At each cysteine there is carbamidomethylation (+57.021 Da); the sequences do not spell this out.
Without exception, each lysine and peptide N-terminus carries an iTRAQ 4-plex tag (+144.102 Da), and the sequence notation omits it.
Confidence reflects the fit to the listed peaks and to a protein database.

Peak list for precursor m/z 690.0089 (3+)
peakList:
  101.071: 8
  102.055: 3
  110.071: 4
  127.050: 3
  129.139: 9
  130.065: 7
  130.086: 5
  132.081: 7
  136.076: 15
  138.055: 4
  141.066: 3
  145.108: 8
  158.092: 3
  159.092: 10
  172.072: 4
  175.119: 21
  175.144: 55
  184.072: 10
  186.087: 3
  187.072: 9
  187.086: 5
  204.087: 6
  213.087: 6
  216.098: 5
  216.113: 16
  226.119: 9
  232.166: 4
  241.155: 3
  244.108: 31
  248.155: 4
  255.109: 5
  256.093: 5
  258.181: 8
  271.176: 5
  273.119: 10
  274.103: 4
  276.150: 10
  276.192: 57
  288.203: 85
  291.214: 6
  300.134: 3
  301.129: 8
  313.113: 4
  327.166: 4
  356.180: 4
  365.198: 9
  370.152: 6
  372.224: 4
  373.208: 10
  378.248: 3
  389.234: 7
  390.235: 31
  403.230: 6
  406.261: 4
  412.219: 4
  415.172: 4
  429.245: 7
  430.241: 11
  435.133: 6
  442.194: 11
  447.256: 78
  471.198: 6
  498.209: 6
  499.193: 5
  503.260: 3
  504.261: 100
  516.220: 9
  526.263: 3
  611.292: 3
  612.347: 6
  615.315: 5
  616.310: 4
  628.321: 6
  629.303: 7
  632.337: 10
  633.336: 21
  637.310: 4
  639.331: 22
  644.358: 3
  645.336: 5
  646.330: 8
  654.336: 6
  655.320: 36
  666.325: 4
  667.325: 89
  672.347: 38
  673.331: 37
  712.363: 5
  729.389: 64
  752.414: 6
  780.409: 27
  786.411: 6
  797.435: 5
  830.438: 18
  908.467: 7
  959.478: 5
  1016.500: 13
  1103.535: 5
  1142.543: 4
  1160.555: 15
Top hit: MLDYLQGSGETPQTDIR (confidence 0.99)
Calculated mass: 2067.0065 Da; Precursor error: -0.8 ppm; Cleavages seen: 15 of 16; Protein match: Neutral alpha-glucosidase AB (Ganab, Q8BHN3); Residues: 338-354; Measured neutral mass: 2067.005 Da; Stretches of unproven order: Q13-T14
Matched peaks:
- 175.119: y1
- 288.203: y2
- 403.230: y3
- 632.337: y5
- 729.389: y6
- 365.198: y6²⁺
- 830.438: y7
- 959.478: y8
- 1016.500: y9
- 1103.535: y10
- 1160.555: y11
- 276.150: b1
- 389.234: b2
- 504.261: b3
- 667.325: b4
- 780.409: b5
- 908.467: b6
- 158.092: y1-NH3
- 271.176: y2-NH3
- 615.315: y5-NH3
- 712.363: y6-NH3
- 1142.543: y11-H2O
- 248.155: a1
- 639.331: a4
- 752.414: a5
- 186.087: internal QG
- 187.072: internal GE
- 226.119: internal PQ
- 255.109: internal QGS-H2O
- 256.093: internal SGE-H2O
- 273.119: internal QGS
- 274.103: internal SGE
- 327.166: internal TPQ
- 442.194: internal PQTD
- 101.071: imm. Q
- 102.055: imm. E
- 136.076: imm. Y
- 145.108: whole tag

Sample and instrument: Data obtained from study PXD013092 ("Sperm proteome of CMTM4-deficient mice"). Sample source (organism): Mus musculus. Recorded for this sample: material: sperm; itraq mix: Cmtm4 knockout and wild type. Proteolysis: trypsin. Note that the instrument was Q Exactive.